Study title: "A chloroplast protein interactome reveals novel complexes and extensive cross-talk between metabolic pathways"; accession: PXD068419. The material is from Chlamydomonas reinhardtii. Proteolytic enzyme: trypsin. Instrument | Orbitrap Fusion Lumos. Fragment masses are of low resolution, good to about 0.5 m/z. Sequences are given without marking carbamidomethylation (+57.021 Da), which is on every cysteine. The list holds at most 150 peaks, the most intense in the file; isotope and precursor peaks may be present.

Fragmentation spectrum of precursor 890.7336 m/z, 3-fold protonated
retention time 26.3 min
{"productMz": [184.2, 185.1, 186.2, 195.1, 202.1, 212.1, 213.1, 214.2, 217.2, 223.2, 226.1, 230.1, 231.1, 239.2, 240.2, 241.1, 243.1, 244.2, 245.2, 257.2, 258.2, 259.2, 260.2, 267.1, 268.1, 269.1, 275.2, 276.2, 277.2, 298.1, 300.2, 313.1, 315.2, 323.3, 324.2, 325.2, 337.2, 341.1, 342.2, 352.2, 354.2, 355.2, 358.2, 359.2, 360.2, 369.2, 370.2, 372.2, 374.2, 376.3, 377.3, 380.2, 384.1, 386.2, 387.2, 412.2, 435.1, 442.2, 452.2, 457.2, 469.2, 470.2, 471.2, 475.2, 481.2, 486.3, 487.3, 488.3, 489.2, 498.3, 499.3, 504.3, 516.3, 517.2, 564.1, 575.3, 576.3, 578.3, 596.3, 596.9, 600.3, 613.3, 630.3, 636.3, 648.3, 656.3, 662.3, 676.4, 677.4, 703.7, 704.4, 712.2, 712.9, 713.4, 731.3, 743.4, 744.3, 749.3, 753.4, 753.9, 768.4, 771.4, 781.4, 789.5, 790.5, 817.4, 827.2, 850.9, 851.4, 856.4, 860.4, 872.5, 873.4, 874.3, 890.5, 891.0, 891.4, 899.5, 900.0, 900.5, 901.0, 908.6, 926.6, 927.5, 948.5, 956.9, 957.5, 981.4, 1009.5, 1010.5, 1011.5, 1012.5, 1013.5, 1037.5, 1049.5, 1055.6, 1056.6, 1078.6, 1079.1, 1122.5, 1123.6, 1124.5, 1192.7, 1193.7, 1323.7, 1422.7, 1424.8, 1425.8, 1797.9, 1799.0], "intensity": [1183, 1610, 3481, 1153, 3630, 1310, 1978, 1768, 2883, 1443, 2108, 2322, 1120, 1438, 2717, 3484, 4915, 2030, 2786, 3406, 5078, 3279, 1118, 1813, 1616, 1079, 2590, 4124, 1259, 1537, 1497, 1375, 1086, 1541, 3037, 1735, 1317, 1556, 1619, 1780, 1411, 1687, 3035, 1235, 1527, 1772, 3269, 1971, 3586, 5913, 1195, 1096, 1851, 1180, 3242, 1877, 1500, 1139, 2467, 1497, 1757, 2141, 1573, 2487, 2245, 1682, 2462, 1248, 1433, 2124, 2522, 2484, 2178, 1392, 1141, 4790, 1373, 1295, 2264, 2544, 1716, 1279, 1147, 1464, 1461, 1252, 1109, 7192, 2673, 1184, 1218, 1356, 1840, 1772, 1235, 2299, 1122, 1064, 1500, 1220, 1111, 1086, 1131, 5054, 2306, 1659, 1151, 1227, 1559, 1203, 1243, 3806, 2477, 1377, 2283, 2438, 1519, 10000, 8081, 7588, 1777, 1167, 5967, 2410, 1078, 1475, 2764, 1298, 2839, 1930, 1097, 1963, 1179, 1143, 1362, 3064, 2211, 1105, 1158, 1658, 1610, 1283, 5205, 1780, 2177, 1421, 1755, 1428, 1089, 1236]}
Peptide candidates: {"SGGGQENQDPFETMHEHLTAQTQK": "99%"}
PTMs: none | Chemical formula: C110H168N34O42S | Calculated monoisotopic mass: 2669.1776 Da | Error: +0.5 ppm | Bonds covered: 18 of 23 | Protein: Uncharacterized protein (CHLRE_07g350950v5, A0A2K3DLC4) | Taxon: Chlamydomonas reinhardtii | Observed mass: 2669.179 Da
Peak identities: 275.2: y2; 376.3: y3; 504.3: y4; 575.3: y5; 676.4: y6; 789.5: y7; 926.6: y8; 1055.6: y9; 1192.7: y10; 1323.7: y11; 1424.8: y12; 712.9: y12++; 850.9: y14++; 1797.9: y15; 899.5: y15++; 956.9: y16++; 202.1: b3; 387.2: b5; 516.3: b6; 630.3: b7; 257.2: y2-H2O; 487.3: y4-NH3; 908.6: y8-H2O; 241.1: b4-H2O; 369.2: b5-H2O; 370.2: b5-NH3; 498.3: b6-H2O; 499.3: b6-NH3; 613.3: b7-NH3; 856.4: b9-NH3; 377.3: y3 13C; 576.3: y5 13C; 677.4: y6 13C; 790.5: y7 13C; 927.5: y8 13C; 1056.6: y9 13C; 1193.7: y10 13C; 1425.8: y12 13C; 1799.0: y15 13C